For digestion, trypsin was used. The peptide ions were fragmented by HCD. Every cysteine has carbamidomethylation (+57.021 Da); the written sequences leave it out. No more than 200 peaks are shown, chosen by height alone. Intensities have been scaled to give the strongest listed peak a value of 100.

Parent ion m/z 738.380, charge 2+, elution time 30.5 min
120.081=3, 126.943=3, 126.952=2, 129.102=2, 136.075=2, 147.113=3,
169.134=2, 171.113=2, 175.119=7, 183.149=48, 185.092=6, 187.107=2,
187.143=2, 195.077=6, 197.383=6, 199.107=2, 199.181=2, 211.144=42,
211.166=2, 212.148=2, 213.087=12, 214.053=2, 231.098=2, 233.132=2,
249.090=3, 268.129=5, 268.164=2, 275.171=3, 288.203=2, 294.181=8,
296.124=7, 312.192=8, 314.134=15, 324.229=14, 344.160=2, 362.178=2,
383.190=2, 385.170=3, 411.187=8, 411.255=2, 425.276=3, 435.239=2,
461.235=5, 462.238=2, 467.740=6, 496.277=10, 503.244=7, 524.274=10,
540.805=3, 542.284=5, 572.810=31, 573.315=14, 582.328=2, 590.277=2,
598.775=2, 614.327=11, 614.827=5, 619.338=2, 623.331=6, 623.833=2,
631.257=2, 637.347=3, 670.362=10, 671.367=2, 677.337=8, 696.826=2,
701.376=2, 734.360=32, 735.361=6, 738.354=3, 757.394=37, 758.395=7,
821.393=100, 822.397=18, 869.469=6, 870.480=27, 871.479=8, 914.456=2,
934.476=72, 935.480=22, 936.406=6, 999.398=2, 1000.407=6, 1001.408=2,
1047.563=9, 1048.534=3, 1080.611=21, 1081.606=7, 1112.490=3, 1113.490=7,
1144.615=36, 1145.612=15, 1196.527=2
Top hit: ETTPIISGGM[Oxidation]NALR
Probability: 99%
Monoisotopic mass: 1474.7450 Da
Intensity explained: 80%
Backbone bonds with an ion: 9 of 13
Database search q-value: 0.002
Measured neutral mass: 1474.745 Da
Stretches of unproven order: E1-T2, G9-A12
Peaks accounted for:
mz,ion
171.113,internal TP-CO
175.119,y1
183.149,internal PI-CO
199.107,internal TP
211.144,internal PI
212.148,internal PI 13C
213.087,b2-H2O
231.098,b2
288.203,y2
294.181,internal TPI-H2O
312.192,internal TPI
314.134,b3-H2O
324.229,internal PII
411.187,b4-H2O
425.276,internal TPII
467.740,y9++
542.284,b5
572.810,y11++
573.315,y11++ 13C
614.327,y12-H2O++
614.827,y12-H2O++ 13C
623.331,y12++
623.833,y12++ 13C
637.347,b6-H2O
670.362,y7-CH4SO
671.367,y7-CH4SO 13C
677.337,y6
734.360,y7
735.361,y7 13C
757.394,y8-CH4SO
758.395,y8-CH4SO 13C
821.393,y8
822.397,y8 13C
870.480,y9-CH4SO
871.479,y9-CH4SO 13C
934.476,y9
935.480,y9 13C
1047.563,y10
1080.611,y11-CH4SO
1081.606,y11-CH4SO 13C
1144.615,y11
1145.612,y11 13C
Probable co-eluting peptide: LTM[Oxidation]LDM[Oxidation]FEGEGAK, charge 2, m/z 737.33; its peaks: y1 147.113, y3 275.171, y5 461.235, y6 590.277, y10 1112.490